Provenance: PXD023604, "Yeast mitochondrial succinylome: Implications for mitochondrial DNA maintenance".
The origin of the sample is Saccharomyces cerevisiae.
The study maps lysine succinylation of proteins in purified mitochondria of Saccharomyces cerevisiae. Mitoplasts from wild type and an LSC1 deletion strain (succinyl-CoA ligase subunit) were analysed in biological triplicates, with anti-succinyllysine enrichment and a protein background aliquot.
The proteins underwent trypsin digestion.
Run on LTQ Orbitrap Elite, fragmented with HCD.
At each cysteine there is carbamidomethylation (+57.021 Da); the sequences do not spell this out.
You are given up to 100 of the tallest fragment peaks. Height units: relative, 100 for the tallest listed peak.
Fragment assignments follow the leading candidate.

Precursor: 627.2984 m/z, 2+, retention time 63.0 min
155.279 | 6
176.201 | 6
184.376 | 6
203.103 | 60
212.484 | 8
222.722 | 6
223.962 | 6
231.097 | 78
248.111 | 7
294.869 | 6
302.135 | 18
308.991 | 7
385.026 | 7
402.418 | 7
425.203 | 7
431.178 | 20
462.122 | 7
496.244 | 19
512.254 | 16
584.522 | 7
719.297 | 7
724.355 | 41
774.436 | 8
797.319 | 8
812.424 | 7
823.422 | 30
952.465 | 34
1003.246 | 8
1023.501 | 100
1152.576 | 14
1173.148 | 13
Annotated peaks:
ion	m/z
a2	203.103
b2	231.097
b3	302.135
y3	425.203
b4	431.178
y4	496.244
y8^2	512.254
y5	724.355
y6	823.422
y7	952.465
y8	1023.501
Candidate sequences:
  TEAEVK(succ)AYDK: probable
Mods: succinylation on K6 | Molecular formula: C54H84N12O22 | Explained intensity: 74% | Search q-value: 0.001 | From protein: Pyruvate dehydrogenase E1 component subunit alpha, mitochondrial (PDA1, P16387) | Position in protein: 351-360 | Protein's organism: Saccharomyces cerevisiae | Cleavage: one end was not made by the enzyme | Order taken from the database: T1-E2, Y8-K10